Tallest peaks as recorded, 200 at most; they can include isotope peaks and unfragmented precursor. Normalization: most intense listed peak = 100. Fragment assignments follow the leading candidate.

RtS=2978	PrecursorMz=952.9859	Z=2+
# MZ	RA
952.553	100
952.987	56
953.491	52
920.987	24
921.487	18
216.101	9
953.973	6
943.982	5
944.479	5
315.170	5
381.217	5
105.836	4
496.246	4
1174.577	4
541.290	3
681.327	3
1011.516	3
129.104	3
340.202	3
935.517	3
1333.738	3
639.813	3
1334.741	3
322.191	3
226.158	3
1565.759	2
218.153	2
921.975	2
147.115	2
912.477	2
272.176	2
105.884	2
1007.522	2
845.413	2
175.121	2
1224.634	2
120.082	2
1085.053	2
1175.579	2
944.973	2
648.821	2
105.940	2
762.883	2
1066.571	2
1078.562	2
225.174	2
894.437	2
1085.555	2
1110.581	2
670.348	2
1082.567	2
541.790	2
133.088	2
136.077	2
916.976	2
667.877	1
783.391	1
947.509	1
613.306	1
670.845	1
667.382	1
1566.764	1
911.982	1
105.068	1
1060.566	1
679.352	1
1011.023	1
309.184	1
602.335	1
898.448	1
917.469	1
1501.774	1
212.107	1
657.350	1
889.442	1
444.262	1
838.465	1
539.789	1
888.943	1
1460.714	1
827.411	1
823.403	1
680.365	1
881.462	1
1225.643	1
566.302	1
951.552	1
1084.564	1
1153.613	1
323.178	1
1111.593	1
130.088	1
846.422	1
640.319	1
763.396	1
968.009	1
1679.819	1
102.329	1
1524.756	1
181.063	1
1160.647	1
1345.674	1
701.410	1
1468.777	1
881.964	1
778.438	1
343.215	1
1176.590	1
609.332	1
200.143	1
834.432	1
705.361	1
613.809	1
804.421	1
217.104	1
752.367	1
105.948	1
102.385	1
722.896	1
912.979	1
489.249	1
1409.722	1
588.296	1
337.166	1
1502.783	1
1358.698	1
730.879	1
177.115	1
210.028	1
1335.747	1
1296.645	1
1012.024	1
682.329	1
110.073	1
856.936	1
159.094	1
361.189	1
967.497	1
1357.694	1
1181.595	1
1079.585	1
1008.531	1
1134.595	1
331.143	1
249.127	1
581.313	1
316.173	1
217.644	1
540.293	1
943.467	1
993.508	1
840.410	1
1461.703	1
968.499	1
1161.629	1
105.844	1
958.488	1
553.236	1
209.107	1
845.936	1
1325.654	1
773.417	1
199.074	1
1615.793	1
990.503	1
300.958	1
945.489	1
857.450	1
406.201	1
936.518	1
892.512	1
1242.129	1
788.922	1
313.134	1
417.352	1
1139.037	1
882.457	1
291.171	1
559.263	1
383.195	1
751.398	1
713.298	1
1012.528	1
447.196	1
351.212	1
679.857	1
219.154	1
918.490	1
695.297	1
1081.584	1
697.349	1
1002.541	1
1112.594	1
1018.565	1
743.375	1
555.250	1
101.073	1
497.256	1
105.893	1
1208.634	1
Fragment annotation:
y1-18	129.10
y1-17	130.09
imm Y	136.08
y1	147.12
y2-18	200.14
y2	218.15
b2	226.16
b3-18	322.19
b3-17	323.18
b3	340.20
y3	381.22
int. M[Oxidation]AID	447.20
y4	496.25
b11^2	539.79
b11^2 M+1	540.29
int. PNPED	553.24
int. PEDAAA	555.25
b5	566.30
y5	609.33
b12^2	613.31
b12^2 M+1	613.81
b13-18^2	639.81
b13-18^2 M+1	640.32
b13^2	648.82
y13^2	670.35
y13^2 M+1	670.85
y6	680.37
b6	681.33
b6 M+1	682.33
b14^2	705.36
b7	752.37
b15^2	762.88
y15^2	783.39
b8	823.40
y7	827.41
y16^2	840.41
y17-64^2	856.94
y17^2	888.94
y17^2 M+1	889.44
b9	894.44
y8	898.45
precursor-64^2	920.99
precursor-64^2 M+1	921.49
precursor-18^2	943.98
precursor-18^2 M+1	944.48
precursor-18^2 M+2	944.97
precursor^2	952.99
precursor^2 M+1	953.49
b10-17	990.50
y9-18	993.51
b10	1007.52
b10 M+1	1008.53
y9	1011.52
y9 M+1	1012.53
y10-64	1018.57
b11-18	1060.57
b11	1078.56
y10	1082.57
y11	1153.61
y12-64	1160.65
y12	1224.63
y12 M+1	1225.64
b13	1296.65
b14	1409.72
y15-64	1501.77
y15-64 M+1	1502.78
b15	1524.76
y15	1565.76
y15 M+1	1566.76
y16	1679.82
Potential peptides:
1) KPNPEDAAALAM[Oxidation]AIDYAK - confident
PTMs: oxidation on M12; Formula: C83H133N21O28S; Calculated mass: 1903.9350 Da; Precursor error: +11.7 ppm; Bonds covered: 16 of 17

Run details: Sample conditions: material: bacterial cells; medium: meat simulation medium; time: exponential growth phase. Digestion was done with trypsin. Acquisition details: instrument Q Exactive HF-X, fragmentation HCD.